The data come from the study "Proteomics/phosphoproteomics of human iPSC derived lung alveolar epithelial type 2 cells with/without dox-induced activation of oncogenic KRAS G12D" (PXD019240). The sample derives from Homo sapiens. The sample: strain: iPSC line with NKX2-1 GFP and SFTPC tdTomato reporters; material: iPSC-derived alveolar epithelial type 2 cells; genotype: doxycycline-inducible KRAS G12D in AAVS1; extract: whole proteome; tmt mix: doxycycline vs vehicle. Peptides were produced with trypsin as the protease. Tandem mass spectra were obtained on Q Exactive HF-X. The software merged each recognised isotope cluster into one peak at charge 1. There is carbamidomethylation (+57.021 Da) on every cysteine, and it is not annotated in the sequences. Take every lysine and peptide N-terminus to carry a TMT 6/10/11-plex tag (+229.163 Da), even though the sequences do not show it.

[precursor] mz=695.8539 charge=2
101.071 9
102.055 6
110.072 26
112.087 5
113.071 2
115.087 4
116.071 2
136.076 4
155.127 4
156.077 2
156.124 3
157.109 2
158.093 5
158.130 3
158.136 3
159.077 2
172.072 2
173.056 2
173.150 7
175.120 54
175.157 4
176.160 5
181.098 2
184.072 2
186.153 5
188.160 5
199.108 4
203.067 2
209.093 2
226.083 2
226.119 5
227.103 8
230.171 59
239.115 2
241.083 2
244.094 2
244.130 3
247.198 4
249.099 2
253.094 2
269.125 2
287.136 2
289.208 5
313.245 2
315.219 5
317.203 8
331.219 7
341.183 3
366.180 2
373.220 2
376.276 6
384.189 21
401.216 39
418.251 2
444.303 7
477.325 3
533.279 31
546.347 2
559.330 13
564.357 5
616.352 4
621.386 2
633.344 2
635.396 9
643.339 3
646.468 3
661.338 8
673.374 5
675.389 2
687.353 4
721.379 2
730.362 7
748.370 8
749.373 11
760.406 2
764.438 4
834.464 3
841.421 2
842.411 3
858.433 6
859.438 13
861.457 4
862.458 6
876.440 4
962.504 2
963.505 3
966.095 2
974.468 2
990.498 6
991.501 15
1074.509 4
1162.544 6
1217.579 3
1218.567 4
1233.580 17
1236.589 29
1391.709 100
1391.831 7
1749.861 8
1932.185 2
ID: STDQSLEPER - 0.99
Mods: only the fixed ones
Monoisotopic mass: 1389.6939 Da
Share of listed intensity explained: 38%
Cleavages seen: 8 of 9
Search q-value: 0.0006
Protein match: Structural maintenance of chromosomes protein 6 (SMC6, Q96SB8)
Residues the ladder does not order: P8-E9
Ion assignments: 101.071 [imm Q], 102.055 [imm E], 112.087 [imm R-NH3], 157.109 [y1-H2O], 158.093 [y1-NH3], 175.120 [y1], 230.171 [cleaved tag], 287.136 [y2-NH3], 289.208 [a1], 317.203 [b1], 384.189 [y3-NH3], 401.216 [y3], 418.251 [b2], 533.279 [b3], 633.344 [a4], 643.339 [y5], 661.338 [b4], 748.370 [b5], 858.433 [y7], 861.457 [b6], 962.504 [a7], 990.498 [b7], 1074.509 [y9]